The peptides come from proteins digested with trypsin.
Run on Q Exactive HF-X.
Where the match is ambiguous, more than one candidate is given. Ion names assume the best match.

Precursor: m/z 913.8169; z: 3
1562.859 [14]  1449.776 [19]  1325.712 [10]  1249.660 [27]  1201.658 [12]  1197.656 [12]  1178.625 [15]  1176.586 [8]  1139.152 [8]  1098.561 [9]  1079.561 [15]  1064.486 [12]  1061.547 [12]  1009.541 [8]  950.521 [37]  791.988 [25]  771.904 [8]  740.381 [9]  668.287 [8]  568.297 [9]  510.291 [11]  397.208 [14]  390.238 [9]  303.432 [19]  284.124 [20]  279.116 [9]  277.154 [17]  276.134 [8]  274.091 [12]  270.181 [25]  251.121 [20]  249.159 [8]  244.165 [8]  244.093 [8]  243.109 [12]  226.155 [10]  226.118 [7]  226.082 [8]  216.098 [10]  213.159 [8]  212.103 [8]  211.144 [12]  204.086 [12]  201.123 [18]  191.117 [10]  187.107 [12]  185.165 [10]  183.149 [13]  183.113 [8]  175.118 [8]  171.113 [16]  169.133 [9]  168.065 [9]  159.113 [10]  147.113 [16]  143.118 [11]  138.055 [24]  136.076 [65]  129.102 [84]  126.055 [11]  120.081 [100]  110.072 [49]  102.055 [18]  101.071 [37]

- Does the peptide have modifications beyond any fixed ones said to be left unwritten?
  No reportable modification.

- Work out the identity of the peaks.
  - 147.113: y1 +K
- 568.297: y4 +HFH
- 740.381: y6 +TA
- 950.521: y8 +PL
- 1079.561: y9 +E
- 1178.625: y10 +V
- 1249.660: y11 +A
- 1449.776: y13 +SL
- 1562.859: y14 +L
- 279.116: b2 +MF
- 668.287: b5 +QNF
- 1064.486: b9
- 129.102: y1-H2O
- 1061.547: y9-H2O
- 251.121: a2
- 284.124: int. PAD
- 397.208: int. PADL
- 510.291: int. PADLL
- 101.071: immonium Q
- 102.055: immonium E
- 110.072: immonium H
- 120.081: immonium F

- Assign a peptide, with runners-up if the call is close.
  1. MFQNFPADLLLSLAVEPLTAHFHK (99%)

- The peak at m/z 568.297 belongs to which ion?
  That's y4 at m/z 568.297, in other words the last 4 residues (HFHK), charge 1+.

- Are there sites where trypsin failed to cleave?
  The peptide contains none.